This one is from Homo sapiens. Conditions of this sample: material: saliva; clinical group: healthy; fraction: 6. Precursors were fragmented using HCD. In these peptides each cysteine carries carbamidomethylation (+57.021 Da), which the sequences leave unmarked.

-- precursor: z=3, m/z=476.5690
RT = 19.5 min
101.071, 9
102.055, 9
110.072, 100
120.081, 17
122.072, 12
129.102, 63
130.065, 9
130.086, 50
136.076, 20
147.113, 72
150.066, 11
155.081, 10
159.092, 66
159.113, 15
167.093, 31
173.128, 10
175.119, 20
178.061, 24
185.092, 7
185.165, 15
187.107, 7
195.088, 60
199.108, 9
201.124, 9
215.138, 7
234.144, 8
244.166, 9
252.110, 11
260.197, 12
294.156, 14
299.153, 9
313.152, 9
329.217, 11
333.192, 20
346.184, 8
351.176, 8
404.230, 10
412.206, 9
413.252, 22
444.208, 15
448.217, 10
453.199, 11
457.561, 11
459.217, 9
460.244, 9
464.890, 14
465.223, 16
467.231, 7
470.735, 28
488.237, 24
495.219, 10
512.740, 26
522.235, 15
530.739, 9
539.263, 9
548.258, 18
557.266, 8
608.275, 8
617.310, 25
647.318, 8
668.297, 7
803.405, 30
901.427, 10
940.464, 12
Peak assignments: 147.113 = y1 | 333.192 = y2 | 404.230 = y3 | 647.318 = y5 | 803.405 = y7 | 940.464 = y8 | 470.735 = y8²⁺ | 539.263 = y9²⁺ | 617.310 = y11²⁺ | 457.561 = y12³⁺ | 195.088 = b2 | 252.110 = b3 | 351.176 = b4 | 488.237 = b5 | 313.152 = b6²⁺ | 448.217 = b9²⁺ | 512.740 = b10²⁺ | 548.258 = b11²⁺ | 129.102 = y1-H2O | 130.086 = y1-NH3 | 167.093 = a2 | 460.244 = a5 | 294.156 = internal-HGV | 102.055 = E immonium | 110.072 = H immonium | 159.092 = W immonium
Hits:
1. GHGVHHGVNEAWK (prob. 99%)
Modifications: none; Formula: C63H90N22O17; Precursor error: -0.2 ppm; Explained intensity: 62%; Source protein: Suprabasin (SBSN, Q6UWP8); Precursor neutral mass: 1426.685 Da; Stretches of unproven order: G7-V8